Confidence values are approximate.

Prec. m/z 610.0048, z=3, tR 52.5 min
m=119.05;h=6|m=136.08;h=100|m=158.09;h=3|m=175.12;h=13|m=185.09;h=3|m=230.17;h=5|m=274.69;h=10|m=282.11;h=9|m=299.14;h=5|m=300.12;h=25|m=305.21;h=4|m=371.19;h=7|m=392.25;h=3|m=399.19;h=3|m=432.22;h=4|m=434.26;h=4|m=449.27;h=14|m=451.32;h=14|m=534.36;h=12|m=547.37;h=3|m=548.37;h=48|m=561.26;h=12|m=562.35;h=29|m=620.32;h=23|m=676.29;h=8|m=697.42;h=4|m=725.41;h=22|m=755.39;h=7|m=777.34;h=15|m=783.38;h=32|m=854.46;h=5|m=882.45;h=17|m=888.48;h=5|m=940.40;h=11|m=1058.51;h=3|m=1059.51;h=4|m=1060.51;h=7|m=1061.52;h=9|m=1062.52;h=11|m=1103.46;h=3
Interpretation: (tmtpro)-EGEYVPSDVPK(tmtpro) (confidence 0.99)
Mods: a TMTpro tag on the N-terminus and a TMTpro tag on K11
Chemical formula: C70[13C]14H132N14[15N]4O26
Monoisotopic mass: 1826.9911 Da
Error: +0.8 ppm
Intensity explained: 59%
Backbone bonds with an ion: 6 of 10
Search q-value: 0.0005
Protein match: Peroxisomal acyl-coenzyme A oxidase 1 (ACX1, O65202)
Protein positions: 264-274
Residues the ladder does not order: G2-E3, P6-V9
Peak annotations:
136.08 → imm. Y
185.09 → PS internal
274.69 → y2^2+
282.11 → PSD-H2O internal
300.12 → PSD internal
305.21 → tag ion
399.19 → VPSD internal
434.26 → b1
451.32 → y1
548.37 → y2
620.32 → b3
755.39 → a4
783.38 → b4
854.46 → a5
882.45 → b5
Likely interfering peptide: (tmtpro)-SGIYYYTDEQER (3+, m/z 609.96): y1 175.12, y3 432.22, b2 449.27, y4 561.26, b3 562.35, y5 676.29, b4 725.41, y6 777.34, b5 888.48, y7 940.40, y8 1103.46

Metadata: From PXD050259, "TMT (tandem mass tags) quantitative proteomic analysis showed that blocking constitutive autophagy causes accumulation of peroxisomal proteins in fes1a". The sample derives from Arabidopsis thaliana. Sample details: material: seedlings; medium: MS solid medium. Digestion: trypsin. The measurements used Q Exactive HF as the mass spectrometer and HCD for fragmentation.